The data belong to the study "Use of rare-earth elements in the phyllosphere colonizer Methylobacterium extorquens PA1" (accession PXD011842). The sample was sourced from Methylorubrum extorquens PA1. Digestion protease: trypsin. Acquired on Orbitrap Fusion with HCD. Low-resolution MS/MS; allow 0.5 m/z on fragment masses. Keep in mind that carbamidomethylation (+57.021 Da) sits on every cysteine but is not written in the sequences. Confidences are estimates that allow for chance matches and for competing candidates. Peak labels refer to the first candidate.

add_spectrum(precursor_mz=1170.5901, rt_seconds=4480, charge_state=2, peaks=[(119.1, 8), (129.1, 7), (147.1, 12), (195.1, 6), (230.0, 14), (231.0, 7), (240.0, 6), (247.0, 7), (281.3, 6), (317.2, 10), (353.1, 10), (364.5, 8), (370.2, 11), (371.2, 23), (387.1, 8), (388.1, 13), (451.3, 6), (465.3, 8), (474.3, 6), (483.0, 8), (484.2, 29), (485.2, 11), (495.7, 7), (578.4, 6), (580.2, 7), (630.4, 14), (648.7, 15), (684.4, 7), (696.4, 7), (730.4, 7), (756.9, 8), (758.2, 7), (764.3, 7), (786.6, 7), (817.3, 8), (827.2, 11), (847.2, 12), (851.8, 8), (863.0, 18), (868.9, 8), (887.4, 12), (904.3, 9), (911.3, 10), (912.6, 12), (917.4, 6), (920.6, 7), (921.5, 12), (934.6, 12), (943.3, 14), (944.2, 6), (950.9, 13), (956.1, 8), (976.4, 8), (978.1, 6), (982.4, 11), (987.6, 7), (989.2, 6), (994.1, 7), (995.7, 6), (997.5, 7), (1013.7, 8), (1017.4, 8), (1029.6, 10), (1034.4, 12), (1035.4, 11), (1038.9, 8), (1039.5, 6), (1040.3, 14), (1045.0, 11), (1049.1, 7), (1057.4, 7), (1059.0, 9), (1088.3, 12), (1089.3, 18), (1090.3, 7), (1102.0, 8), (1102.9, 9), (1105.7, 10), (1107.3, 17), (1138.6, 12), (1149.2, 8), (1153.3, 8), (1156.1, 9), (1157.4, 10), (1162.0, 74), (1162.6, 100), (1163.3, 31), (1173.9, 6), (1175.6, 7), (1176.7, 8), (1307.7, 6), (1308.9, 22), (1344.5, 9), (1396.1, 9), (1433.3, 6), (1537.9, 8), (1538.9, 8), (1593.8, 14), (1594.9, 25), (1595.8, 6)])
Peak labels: 129.1 y1-18, 147.1 y1, 317.2 y3 or b3, 370.2 b4-18, 371.2 b4-17, 388.1 b4, 484.2 b5-17, 485.2 b5-17 13C, 630.4 b6-18, 730.4 b7-17, 847.2 y17^2+, 920.6 y18^2+, 1034.4 y9, 1105.7 y10, 1162.0 prec-18^2+, 1176.7 y11, 1307.7 y12, 1593.8 y16
Peptide call: QSTAIFVGGGDMAAGERVFEAVK [90%]
Mods: none
Monoisotopic mass: 2339.1580 Da
Error: +3.3 ppm
Matched intensity: 24%
Backbone bonds with an ion: 9 of 22